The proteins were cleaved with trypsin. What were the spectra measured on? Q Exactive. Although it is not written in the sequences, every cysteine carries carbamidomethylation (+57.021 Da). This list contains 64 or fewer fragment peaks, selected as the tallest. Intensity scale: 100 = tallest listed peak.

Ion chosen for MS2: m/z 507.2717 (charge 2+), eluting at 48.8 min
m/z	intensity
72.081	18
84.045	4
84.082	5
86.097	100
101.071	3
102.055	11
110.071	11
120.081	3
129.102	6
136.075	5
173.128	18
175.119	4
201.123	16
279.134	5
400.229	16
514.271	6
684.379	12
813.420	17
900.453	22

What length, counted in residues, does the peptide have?
Peptide length = 9 residues.

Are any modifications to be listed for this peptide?
No reportable modification.

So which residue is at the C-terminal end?
Residue: arginine (R).

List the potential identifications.
- ISEGLNPQR | confident, 99%

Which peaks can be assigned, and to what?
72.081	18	?
84.045	4	imm(E-H2O)
84.082	5	?
86.097	100	imm(L/I)
101.071	3	imm(Q)
102.055	11	imm(E)
110.071	11	?
120.081	3	?
129.102	6	?
136.075	5	?
173.128	18	a2
175.119	4	y1
201.123	16	b2
279.134	5	?
400.229	16	y3
514.271	6	y4
684.379	12	y6
813.420	17	y7
900.453	22	y8

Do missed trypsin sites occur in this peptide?
It has none.

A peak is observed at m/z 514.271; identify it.
m/z 514.271 represents y4, namely the last 4 residues (NPQR), charge 1+.

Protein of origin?
Photosystem I assembly protein Ycf4 (ycf4, A0T0U3, Thalassiosira pseudonana), residues 129 to 137 (other genes whose proteins hold it: 1).